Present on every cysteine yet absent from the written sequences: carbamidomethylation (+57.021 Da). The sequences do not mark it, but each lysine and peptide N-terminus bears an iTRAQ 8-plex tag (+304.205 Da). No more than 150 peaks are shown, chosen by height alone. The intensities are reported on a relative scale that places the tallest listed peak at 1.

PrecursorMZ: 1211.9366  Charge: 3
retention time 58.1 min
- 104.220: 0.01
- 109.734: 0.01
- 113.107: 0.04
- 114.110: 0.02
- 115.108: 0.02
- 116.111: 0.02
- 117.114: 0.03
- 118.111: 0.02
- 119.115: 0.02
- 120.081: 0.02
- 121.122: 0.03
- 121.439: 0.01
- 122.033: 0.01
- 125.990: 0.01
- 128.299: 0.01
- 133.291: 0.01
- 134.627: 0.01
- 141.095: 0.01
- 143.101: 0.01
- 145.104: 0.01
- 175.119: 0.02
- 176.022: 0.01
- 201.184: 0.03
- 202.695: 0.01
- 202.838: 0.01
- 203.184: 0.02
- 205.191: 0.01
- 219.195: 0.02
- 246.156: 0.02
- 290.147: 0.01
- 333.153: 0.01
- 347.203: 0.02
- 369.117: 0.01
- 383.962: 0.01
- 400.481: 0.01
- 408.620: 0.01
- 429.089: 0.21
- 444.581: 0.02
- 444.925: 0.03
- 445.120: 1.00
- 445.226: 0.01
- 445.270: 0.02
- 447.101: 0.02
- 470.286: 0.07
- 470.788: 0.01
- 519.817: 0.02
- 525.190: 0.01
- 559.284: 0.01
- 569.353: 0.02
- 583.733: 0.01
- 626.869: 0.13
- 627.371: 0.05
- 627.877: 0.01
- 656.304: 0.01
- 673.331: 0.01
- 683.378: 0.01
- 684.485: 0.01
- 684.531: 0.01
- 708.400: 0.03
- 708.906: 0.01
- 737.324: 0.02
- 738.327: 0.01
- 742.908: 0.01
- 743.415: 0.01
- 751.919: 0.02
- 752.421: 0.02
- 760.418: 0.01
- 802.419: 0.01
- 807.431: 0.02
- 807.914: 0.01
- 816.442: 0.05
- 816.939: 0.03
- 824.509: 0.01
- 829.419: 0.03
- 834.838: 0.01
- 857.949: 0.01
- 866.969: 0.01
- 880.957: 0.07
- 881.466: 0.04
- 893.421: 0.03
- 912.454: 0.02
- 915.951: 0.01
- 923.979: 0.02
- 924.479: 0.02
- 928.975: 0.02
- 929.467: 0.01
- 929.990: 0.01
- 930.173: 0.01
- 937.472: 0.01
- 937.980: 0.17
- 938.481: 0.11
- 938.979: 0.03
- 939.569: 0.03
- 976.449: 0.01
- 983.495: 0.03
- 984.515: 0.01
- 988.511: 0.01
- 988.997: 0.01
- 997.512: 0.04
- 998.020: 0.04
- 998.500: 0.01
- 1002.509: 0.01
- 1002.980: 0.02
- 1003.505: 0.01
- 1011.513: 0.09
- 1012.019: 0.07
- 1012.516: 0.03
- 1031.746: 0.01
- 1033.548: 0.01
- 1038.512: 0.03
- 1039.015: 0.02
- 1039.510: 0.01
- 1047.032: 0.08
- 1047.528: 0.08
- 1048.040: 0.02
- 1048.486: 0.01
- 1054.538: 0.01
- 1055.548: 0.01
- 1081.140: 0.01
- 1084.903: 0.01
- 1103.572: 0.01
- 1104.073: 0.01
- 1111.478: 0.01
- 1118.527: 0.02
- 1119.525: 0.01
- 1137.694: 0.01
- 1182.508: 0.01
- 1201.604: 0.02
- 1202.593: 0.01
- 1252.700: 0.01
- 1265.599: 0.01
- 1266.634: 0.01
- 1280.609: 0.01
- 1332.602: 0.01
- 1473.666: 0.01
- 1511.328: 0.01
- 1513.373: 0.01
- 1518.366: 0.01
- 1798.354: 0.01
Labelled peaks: 175.12 is y1 +R, 246.16 is y2 +A, 347.20 is y3 +T, 737.32 is y6 +NM[Oxidation]E, 893.42 is y8 +GV, 1111.48 is y10 +AM[Oxidation], 1182.51 is y11 +A, 939.57 is b3 +SKD, 470.29 is b3++, 519.82 is b4++ +V, 1137.69 is b5 +V, 569.35 is b5++, 626.87 is b6++ +D, 708.40 is b7++ +Y, 751.92 is b8++ +S, 816.44 is b9++ +E, 880.96 is b10++ +E, 937.98 is b11++ +N, 1011.51 is b12++ +F, 1047.03 is b13++ +A, 1103.57 is b14++ +I, 559.28 is y5-CH4SO, 673.33 is y6-CH4SO, 829.42 is y8-CH4SO, 976.45 is y9-CH4SO, 1118.53 is y11-CH4SO, 1265.60 is y12-CH4SO, 742.91 is b8-H2O++, 743.42 is b8-NH3++, 807.43 is b9-H2O++, 807.91 is b9-NH3++, 928.98 is b11-H2O++, 1002.51 is b12-H2O++, 1038.51 is b13-NH3++, 290.15 is FAA internal, 333.15 is NFA internal, 113.11 is reporter ion, 114.11 is reporter ion, 115.11 is reporter ion, 116.11 is reporter ion, 117.11 is reporter ion, 118.11 is reporter ion, 119.12 is reporter ion, 121.12 is reporter ion, 470.79 is b3++ iso1, 627.37 is b6++ iso1, 627.88 is b6++ iso2, 708.91 is b7++ iso1, 738.33 is y6 iso1, 752.42 is b8++ iso1, 816.94 is b9++ iso1, 881.47 is b10++ iso1, 929.47 is b11-H2O++ iso1, 938.48 is b11++ iso1, 938.98 is b11++ iso2, 1012.02 is b12++ iso1, 1012.52 is b12++ iso2, 1039.02 is b13-NH3++ iso1, 1039.51 is b13-NH3++ iso2, 1047.53 is b13++ iso1, 1048.04 is b13++ iso2, 1104.07 is b14++ iso1, 1119.53 is y11-CH4SO iso1
Peptide call: SKDVVDYSEENFAIVFAAM[Oxidation]GVNM[Oxidation]ETAR, probability 0.99
Modified residues: oxidation on M19 and oxidation on M23; Monoisotopic mass: 3632.7952 Da; Explained intensity: 49%; Cleavages seen: 19 of 26; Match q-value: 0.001; Source protein: V-type proton ATPase subunit B, brain isoform (Atp6v1b2, P62815); Location: 216-242; Neutral mass: 3632.788 Da

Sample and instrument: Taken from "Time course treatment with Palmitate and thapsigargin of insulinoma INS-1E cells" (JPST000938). Organism: Rattus rattus. Conditions of this sample: material: INS-1E insulinoma cells; strain: INS-1E. Digestion protease: trypsin. MS2 spectra: HCD, acquired on LTQ Orbitrap Velos.